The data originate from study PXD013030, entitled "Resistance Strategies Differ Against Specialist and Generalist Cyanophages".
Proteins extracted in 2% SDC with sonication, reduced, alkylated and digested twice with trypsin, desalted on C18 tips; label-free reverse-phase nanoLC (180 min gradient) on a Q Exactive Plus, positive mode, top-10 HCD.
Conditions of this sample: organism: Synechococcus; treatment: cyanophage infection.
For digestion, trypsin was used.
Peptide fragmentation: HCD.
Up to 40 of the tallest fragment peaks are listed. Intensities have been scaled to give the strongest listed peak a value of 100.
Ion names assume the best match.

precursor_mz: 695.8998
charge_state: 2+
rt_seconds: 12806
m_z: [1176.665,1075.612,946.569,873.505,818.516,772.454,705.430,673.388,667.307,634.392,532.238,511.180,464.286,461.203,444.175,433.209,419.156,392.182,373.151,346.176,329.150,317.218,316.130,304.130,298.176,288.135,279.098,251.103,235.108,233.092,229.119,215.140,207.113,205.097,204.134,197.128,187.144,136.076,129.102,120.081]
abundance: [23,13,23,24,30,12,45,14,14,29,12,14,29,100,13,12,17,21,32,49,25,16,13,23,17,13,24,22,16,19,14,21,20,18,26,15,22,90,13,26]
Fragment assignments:
* 204.134 = y2
* 317.218 = y3
* 464.286 = y4
* 634.392 = y6
* 705.430 = y7
* 818.516 = y8
* 946.569 = y9
* 1075.612 = y10
* 1176.665 = y11
* 215.140 = b2
* 129.102 = y1-H2O
* 197.128 = b2-H2O
* 298.176 = b3-H2O
* 187.144 = a2
* 120.081 = imm. F
Best match: LTTEQLAGIFLGK (99%)
Modifications: none | Formula: C64H107N15O19 | Calculated mass: 1389.7868 Da | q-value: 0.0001 | Neutral mass: 1389.785 Da | Order taken from the database: L1-T2, G8-I9, G12-K13